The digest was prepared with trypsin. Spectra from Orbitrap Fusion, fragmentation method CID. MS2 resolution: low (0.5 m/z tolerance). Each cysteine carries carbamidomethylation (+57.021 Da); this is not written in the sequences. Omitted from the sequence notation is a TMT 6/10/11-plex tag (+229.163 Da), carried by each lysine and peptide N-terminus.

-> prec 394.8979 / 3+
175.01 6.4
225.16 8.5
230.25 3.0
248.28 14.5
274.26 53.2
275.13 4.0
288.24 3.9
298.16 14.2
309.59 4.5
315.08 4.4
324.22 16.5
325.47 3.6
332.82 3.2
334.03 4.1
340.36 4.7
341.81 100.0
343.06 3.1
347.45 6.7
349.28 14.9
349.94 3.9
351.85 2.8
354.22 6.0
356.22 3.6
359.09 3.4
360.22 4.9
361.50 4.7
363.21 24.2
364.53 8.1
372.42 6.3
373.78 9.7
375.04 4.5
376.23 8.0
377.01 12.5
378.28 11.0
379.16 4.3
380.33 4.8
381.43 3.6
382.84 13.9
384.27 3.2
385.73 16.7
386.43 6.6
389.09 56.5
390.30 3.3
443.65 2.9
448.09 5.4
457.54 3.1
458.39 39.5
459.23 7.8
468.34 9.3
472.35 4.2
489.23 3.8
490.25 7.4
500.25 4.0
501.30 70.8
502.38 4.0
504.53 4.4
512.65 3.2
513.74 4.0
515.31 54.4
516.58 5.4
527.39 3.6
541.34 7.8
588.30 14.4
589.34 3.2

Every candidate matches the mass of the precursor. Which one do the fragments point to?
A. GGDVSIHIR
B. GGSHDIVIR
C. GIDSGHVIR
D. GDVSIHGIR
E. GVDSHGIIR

Answer: E
Matched b and y fragment ions: 6 for A, 7 for B, 5 for C, 8 for D and 11 for E.

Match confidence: fairly high
Annotated peaks: {"y2": 288.24, "y4": 458.39, "y5 2+": 298.16, "y6 2+": 341.81, "b3": 501.30, "b4": 588.30, "b5 2+": 363.21, "b6-H2O 2+": 382.84, "parent-H2O 3+": 389.09, "y4 M+1": 459.23, "b3 M+1": 502.38, "b4 M+1": 589.34}